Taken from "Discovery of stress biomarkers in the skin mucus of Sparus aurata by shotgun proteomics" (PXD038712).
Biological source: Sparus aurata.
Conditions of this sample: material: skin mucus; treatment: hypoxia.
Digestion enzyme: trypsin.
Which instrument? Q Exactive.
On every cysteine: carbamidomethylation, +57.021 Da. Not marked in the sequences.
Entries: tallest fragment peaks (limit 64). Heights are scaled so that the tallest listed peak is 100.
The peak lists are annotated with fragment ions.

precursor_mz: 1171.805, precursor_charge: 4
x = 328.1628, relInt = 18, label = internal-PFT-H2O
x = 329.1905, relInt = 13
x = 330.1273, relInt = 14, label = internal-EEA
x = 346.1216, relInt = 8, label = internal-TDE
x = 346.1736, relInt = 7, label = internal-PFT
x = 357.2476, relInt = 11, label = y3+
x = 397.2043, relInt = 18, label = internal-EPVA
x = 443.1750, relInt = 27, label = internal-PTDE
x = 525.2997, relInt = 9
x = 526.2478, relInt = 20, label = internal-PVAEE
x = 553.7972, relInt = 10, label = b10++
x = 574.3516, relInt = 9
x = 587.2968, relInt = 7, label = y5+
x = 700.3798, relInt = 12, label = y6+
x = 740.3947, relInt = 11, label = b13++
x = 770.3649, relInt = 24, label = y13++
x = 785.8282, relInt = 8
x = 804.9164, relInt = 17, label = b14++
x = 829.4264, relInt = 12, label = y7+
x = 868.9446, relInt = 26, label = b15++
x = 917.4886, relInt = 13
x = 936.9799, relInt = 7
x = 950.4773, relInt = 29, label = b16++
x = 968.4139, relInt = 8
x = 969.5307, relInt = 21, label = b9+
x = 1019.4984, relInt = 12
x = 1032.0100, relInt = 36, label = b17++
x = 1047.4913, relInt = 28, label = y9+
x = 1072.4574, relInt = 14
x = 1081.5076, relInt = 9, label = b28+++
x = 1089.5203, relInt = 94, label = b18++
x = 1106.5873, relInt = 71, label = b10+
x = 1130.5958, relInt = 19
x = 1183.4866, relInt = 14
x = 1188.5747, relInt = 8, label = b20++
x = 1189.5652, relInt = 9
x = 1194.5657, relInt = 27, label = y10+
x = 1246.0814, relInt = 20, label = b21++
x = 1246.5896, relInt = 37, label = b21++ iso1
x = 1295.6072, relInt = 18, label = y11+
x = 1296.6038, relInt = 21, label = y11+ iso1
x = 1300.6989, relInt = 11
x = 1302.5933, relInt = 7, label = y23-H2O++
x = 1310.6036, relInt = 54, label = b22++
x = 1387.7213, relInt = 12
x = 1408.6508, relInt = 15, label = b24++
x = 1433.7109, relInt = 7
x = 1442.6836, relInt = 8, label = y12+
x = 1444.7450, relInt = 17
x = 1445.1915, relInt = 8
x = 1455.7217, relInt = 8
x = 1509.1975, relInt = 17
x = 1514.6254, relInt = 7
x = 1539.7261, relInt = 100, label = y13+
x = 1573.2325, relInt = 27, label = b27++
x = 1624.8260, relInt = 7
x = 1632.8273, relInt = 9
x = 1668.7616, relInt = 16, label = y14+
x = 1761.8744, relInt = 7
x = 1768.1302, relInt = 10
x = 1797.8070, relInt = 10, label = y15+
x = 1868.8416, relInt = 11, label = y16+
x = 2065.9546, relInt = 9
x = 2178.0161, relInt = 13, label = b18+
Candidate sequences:
- RISVEEALAHPYLEQYYDPTDEPVAEEPFTFSMELDDLPK: 99%
Calculated monoisotopic mass: 4683.1891 Da | Explained intensity: 78% | Backbone bonds with an ion: 23 of 39 | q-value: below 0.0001 | Protein's organism: Sparus aurata | Observed mass: 4683.191 Da | Stretches of unproven order: R1-A9, P11-L13, P19-T20, P23-V24, S32-M33, L38-K40
Likely interfering peptide: EGKPLPVILCDTMGLEESTGSGLNVDDISNILK (3+), giving 525.2997 = b5+ | 574.3516 = y5+ | 917.4886 = y8+ | 1130.5958 = y10+ | 1300.6989 = y12+ | 1444.7450 = y14+ | 1624.8260 = b15+ | 1632.8273 = y16+ | 1761.8744 = y17+